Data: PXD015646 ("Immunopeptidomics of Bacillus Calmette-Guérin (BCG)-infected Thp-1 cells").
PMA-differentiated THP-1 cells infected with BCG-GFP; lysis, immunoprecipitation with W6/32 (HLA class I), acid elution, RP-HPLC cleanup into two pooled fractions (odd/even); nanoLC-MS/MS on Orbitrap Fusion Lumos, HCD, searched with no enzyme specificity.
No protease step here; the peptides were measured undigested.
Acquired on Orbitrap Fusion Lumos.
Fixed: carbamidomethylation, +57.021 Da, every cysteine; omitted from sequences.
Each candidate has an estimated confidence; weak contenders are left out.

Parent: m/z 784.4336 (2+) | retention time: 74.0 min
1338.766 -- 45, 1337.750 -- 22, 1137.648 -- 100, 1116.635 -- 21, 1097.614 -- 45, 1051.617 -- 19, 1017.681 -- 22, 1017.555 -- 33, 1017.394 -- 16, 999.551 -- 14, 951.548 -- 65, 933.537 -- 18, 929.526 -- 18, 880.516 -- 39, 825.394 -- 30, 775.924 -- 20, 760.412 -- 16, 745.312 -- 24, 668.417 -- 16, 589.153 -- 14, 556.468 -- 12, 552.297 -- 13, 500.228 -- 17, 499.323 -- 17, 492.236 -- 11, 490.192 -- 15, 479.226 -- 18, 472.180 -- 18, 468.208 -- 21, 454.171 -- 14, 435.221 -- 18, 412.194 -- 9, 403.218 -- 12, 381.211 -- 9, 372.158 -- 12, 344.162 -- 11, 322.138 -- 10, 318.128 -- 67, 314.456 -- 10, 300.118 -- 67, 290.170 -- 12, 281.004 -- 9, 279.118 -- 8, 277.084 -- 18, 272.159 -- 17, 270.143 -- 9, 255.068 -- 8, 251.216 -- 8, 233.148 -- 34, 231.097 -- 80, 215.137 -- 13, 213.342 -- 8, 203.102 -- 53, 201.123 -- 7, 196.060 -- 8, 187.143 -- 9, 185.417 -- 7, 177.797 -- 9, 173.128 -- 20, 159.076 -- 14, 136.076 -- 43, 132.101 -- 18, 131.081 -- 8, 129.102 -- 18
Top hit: TESISVAKISVYGTL (confidence 99%)
Formula: C70H118N16O24 | Protein: Sialidase-1 (NEU1, Q99519) | Position in protein: 401-415 | Residues the ladder does not order: T1-E2, S5-V6, K8-I9, V11-Y12
Identified fragments: 132.101 y1 +L, 233.148 y2 +T, 290.170 y3 +G, 552.297 y5 +VY, 880.516 y8 +KIS, 951.548 y9 +A, 1137.648 y11 +SV, 1337.750 y13 +SI, 231.097 b2 +TE, 318.128 b3 +S, 929.526 b9, 215.137 y2-H2O, 272.159 y3-H2O, 435.221 y4-H2O, 933.537 y9-H2O, 300.118 b3-H2O, 500.228 b5-H2O, 1097.614 b11-H2O, 203.102 a2, 131.081 GT-CO internal, 159.076 GT internal, 173.128 SI-CO internal, 201.123 SI internal, 322.138 YGT internal, 136.076 imm(Y)